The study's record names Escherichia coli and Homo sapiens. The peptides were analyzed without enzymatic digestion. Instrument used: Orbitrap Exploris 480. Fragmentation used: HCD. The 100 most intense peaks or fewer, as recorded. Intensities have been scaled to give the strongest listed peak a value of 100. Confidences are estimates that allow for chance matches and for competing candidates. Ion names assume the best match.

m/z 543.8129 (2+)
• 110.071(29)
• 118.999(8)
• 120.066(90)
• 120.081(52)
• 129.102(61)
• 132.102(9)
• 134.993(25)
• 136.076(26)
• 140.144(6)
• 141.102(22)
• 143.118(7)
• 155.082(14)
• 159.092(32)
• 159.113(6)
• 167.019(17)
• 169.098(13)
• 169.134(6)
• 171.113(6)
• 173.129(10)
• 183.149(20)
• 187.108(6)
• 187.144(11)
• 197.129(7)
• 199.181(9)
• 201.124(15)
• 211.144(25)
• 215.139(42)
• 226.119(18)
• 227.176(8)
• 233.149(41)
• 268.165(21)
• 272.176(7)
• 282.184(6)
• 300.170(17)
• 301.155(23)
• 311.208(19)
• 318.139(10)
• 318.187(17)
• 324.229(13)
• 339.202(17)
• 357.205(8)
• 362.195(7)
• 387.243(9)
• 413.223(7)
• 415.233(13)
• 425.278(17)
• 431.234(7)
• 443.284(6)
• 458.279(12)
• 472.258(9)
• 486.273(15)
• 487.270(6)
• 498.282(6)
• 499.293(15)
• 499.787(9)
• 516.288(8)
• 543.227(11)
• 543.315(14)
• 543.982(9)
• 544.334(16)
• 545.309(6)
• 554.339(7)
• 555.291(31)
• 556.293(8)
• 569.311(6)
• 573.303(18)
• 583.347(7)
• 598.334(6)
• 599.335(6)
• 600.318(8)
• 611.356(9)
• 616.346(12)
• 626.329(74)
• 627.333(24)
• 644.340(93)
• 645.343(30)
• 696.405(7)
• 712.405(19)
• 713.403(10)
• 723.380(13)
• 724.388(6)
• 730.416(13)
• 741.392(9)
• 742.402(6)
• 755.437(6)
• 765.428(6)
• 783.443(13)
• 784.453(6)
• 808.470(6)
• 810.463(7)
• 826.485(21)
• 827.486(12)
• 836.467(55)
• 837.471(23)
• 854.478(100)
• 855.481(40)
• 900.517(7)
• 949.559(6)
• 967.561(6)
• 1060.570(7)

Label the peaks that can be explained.
  120.07 y1
  120.08 F immonium
  141.10 a2
  143.12 GL-CO internal
  155.08 PG internal
  169.10 b2
  171.11 GL internal
  183.15 PL-CO internal
  199.18 LL-CO internal
  211.14 PL internal
  215.14 y2-H2O
  226.12 b3
  227.18 LL internal
  233.15 y2
  268.17 PGL internal
  311.21 a4
  324.23 PLL internal
  339.20 b4
  415.23 PGLF internal
  425.28 y4-H2O
  443.28 y4
  458.28 a5
  472.26 PGLFG internal
  486.27 b5
  573.30 PGLFGT internal
  583.35 y6-H2O
  616.35 a7
  626.33 b7-H2O
  627.33 b7-H2O M+1
  644.34 b7
  645.34 b7 M+1
  713.40 a8
  723.38 b8-H2O
  724.39 b8-H2O M+1
  730.42 y7-H2O
  741.39 b8
  742.40 b8 M+1
  826.49 a9
  827.49 a9 M+1
  836.47 b9-H2O
  837.47 b9-H2O M+1
  854.48 b9
  855.48 b9 M+1
  900.52 y9-H2O
  949.56 b10-H2O
  967.56 b10

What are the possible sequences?
APGLFGTPLLT [confident]

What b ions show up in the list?
b2, b3, b4, b5, b7, b8, b9 and b10.

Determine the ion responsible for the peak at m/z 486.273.
The peak at m/z 486.273 is b5: the first 5 residues (APGLF), charge 1+.

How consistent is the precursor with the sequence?
Since the calculated m/z is 543.8133, the error works out to -0.8 ppm.

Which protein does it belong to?
3-hydroxyacyl-CoA dehydrogenase type-2 (HSD17B10, Q99714, Homo sapiens), residues 197 to 207.